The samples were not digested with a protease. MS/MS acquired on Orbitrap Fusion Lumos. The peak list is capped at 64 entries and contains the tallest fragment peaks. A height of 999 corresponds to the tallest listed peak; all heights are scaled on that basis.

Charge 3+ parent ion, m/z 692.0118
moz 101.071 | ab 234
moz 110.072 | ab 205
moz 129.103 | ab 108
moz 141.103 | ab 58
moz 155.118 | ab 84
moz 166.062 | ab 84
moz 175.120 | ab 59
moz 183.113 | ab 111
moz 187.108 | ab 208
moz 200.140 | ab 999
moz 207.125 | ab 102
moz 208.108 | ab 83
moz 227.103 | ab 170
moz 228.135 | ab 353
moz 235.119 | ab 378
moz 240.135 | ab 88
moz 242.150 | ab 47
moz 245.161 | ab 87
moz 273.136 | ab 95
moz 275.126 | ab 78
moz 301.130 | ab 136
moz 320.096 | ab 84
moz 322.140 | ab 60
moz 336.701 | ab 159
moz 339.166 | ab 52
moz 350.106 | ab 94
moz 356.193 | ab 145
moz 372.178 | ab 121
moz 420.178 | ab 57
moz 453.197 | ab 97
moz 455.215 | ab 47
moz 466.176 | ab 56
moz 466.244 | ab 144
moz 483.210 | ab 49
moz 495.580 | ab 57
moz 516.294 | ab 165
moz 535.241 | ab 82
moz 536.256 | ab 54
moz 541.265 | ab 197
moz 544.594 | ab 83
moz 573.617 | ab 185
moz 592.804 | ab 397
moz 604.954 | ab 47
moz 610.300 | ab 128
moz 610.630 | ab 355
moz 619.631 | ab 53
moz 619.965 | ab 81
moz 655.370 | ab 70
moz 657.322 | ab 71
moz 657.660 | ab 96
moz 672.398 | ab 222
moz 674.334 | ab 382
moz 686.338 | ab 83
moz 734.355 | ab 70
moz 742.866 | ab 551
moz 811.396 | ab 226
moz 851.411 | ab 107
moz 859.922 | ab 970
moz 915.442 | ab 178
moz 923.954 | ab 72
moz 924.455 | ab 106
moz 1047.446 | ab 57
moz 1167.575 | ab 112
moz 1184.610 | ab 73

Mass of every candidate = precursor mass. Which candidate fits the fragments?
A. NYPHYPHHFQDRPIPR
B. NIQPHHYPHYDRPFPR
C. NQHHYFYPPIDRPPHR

It's B: NIQPHHYPHYDRPFPR. Matched b and y ions stand at 1 for A, 13 for B and 1 for C.

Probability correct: 99%
Assignments: 200.140 a2, 859.922 y13++, 742.866 y11++, 592.804 y9++, 674.334 y10++, 235.119 internal PH, 228.135 b2, 101.071 Q immonium, 811.396 y12++, 672.398 y5, 110.072 H immonium, 573.617 y13+++, 915.442 y14-NH3++, 516.294 y4, 336.701 y5++, 356.193 b3, 301.130 internal HY, 372.178 internal PHH, 1167.575 y9-NH3, 851.411 y13-NH3++, 924.455 y14++ isotope, 207.125 internal PH-CO, 273.136 internal HY-CO, 686.338 p-NH3+++, 535.241 internal PHHY, 275.126 internal HH, 1184.610 y9, 923.954 y14++, 655.370 y5-NH3, 734.355 y11-NH3++, 175.120 y1, 339.166 b3-NH3, 242.150 internal IQ